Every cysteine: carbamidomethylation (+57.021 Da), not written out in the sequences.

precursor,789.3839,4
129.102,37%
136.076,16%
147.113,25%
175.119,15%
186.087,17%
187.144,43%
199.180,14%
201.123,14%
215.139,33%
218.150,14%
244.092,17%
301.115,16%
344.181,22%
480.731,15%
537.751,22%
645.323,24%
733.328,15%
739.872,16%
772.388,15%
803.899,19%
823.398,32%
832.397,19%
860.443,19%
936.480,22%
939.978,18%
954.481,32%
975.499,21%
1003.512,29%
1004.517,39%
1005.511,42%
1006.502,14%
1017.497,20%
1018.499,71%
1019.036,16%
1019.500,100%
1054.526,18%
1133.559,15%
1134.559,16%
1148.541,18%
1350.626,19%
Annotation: 147.113: y1 +K; 823.398: y7; 936.480: y8 +L; 939.978: y16++; 975.499: y17++ +A; 733.328: b6; 832.397: b7 +V; 480.731: b8++ +Q; 537.751: b9++ +N; 129.102: y1-H2O
Putative IDs: {"EHHLSEVQNMASEEKLEQVLSSMKENK": "90%"}
Mods: none; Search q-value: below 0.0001; From protein: Isocitrate dehydrogenase [NAD] subunit, mitochondrial (Idh3b, Q91VA7); Protein's organism: Mus musculus

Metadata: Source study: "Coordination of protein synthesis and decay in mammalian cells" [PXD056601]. The sample is from Mus musculus. Protein digestion was performed with trypsin. Acquired on Orbitrap Exploris 480 with HCD.